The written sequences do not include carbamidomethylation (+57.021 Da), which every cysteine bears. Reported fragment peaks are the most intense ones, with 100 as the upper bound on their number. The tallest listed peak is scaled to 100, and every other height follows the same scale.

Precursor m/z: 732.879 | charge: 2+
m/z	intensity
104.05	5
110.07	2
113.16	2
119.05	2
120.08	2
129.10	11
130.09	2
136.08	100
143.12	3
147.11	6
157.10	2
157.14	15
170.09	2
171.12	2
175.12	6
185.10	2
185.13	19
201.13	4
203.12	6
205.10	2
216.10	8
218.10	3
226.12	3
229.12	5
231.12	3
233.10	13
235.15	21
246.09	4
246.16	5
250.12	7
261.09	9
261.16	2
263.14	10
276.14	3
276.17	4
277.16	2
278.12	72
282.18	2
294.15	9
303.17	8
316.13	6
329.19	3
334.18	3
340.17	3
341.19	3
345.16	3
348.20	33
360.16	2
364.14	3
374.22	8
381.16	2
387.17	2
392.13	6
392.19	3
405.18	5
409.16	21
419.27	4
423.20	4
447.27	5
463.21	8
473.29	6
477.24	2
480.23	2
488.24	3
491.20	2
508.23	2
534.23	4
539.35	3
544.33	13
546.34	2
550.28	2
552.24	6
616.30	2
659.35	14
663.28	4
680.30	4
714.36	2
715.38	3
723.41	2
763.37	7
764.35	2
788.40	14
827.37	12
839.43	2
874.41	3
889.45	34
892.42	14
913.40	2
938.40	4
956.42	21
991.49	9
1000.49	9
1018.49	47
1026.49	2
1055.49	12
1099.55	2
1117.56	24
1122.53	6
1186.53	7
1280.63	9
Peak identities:
  175.12 y(1)+ +R
  246.16 y(2)+ +A
  374.22 y(3)+ +Q
  473.29 y(4)+ +V
  544.33 y(5)+ +A
  659.35 y(6)+ +D
  788.40 y(7)+ +E
  889.45 y(8)+ +T
  1018.49 y(9)+ +E
  1117.56 y(10)+ +V
  1280.63 y(11)+ +Y
  185.13 b(2)+ +AL
  348.20 b(3)+ +Y
  447.27 b(4)+ +V
  1000.49 y(9)-H2O+
  1099.55 y(10)-H2O+
  550.28 y(10)-H2O++
  157.14 a(2)+
  419.27 a(4)+
  143.12 internal AV-CO
  171.12 internal AV
  201.13 internal VE-CO
  229.12 internal VE
  235.15 internal YV-CO
  263.14 internal YV
  277.16 internal LY
  392.19 internal YVE
  136.08 immonium Y
Proposed sequence: ALYVETEDAVQAR, probability 0.99
Modifications: none
Protein: DNA-directed RNA polymerase subunit epsilon (rpoY, A0AAW9KDR6)
Observed mass: 1463.743 Da
Likely interfering peptide: YNMVEFQEEM[+15.9949]K, 2+, precursor 732.32. Ions: y(1)+ 147.11, b(2)+ 278.12, y(2)+ 294.15, b(3)+ 409.16, y(3)+ 423.20, b(4)+ 508.23, y(4)+ 552.24, y(5)+ 680.30, y(6)+ 827.37, y(7)+ 956.42, y(8)+ 1055.49, y(9)+ 1186.53

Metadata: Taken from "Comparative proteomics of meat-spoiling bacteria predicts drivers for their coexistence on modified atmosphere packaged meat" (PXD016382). The sample: material: bacterial cells; medium: meat simulation medium; time: exponential growth phase. Protease: trypsin. Instrument: Q Exactive HF-X, HCD.